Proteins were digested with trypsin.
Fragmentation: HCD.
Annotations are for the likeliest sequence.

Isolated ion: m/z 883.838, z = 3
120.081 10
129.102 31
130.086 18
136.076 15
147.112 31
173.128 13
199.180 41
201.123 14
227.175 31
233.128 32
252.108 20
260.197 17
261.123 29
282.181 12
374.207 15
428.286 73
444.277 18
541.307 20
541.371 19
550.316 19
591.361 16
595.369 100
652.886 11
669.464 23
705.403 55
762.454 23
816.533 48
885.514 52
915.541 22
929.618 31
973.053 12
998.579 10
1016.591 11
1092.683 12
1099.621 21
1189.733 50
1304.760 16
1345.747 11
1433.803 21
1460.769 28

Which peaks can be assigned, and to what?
{"y_1 +K": 147.112, "y_2 +L": 260.197, "y_4 +PA": 428.286, "y_5 +L": 541.371, "y_6 +K": 669.464, "y_7 +F": 816.533, "y_8 +L": 929.618, "y_9 +Y": 1092.683, "y_10 +P": 1189.733, "y_10 2+": 595.369, "y_11 +D": 1304.760, "y_11 2+": 652.886, "y_12 +E": 1433.803, "y_17 2+": 973.053, "b_2 +LI": 227.175, "b_5 +LNH": 591.361, "b_6 +N": 705.403, "b_8 +PL": 915.541, "b_9 +T": 1016.591, "b_12 +TVE": 1345.747, "b_13 +D": 1460.769, "y_1-H2O": 129.102, "y_1-NH3": 130.086, "b_9-H2O": 998.579, "b_10-H2O": 1099.621, "b_10-H2O 2+": 550.316, "a_2": 199.180, "TV-CO internal": 173.128, "TV internal": 201.123, "PY-CO internal": 233.128, "NH internal": 252.108, "PY internal": 261.123, "LPA internal": 282.181, "PYL internal": 374.207, "PYLFKL internal": 762.454, "immonium F": 120.081, "immonium Y": 136.076}

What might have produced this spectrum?
LILNHNPLTTVEDPYLFKLPALK
ID confidence: very strong
Competing matches: -